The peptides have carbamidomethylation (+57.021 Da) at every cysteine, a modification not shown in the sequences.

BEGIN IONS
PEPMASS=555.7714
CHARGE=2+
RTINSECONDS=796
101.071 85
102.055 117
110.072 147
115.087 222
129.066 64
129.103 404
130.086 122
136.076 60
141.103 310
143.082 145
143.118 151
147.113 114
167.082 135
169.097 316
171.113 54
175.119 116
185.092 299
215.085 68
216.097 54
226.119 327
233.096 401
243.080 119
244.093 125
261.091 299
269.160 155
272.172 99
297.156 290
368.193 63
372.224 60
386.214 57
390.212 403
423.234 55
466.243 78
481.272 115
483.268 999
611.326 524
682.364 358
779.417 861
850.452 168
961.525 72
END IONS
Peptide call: EMAPAGAPGPGR - 0.99
Precursor mass error: -0.5 ppm
Bonds covered: 7 of 11
Protein match: Immunoglobulin superfamily member 8 (IGSF8, Q969P0)
Organism: Homo sapiens
Measured neutral mass: 1109.528 Da
Marked peaks:
y1	175.119
y4	386.214
y5	483.268
y7	611.326
y8	682.364
y9	779.417
y9++	390.212
y10	850.452
b2	261.091
y5-NH3	466.243
b2-H2O	243.080
a1	102.055
a2	233.096
internal AG-CO	101.071
internal AG	129.066
internal AP-CO	141.103
internal AP	169.097
internal PAG	226.119
internal APAG	297.156

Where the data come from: The sample material stems from Homo sapiens. Experimental condition: run type: fraction series; material: post-mortem brain tissue; clinical group: dementia; fraction: ERLIC fraction 06. The peptide ions were fragmented by HCD.